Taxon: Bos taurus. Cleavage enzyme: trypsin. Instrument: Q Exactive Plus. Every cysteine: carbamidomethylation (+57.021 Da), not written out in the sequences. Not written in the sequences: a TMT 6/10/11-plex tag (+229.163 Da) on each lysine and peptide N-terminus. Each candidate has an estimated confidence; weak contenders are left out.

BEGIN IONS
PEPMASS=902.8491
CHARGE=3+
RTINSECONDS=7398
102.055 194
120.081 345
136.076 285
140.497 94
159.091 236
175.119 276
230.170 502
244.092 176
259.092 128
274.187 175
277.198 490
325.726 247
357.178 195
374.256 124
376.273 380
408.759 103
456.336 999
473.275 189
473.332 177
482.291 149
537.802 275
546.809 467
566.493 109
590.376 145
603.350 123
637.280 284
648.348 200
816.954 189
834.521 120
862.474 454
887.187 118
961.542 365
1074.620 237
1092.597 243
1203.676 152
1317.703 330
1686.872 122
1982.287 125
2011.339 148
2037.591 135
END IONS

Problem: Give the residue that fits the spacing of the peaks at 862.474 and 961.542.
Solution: Gap: 99.068 | Match: valine (V) | Residue mass: 99.068

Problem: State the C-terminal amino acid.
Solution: R = arginine.

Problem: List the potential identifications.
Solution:
1. LLPPPSEELALNELVTLTCLVR (99%)

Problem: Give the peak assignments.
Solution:
456.336 b2
230.170 intact tag
862.474 y7
961.542 y8
1317.703 y11
637.280 internal PPPSEE
175.119 y1
1092.597 b8
1074.620 y9
648.348 y5
102.055 imm(E)
274.187 y2
1203.676 y10
834.521 b6

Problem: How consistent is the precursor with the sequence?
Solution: The calculated value is m/z 902.8486, and the resulting error is +0.5 ppm.

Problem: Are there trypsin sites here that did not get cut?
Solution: No.

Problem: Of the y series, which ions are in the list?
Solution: y1, y2, y5, y7, y8, y9, y10 and y11.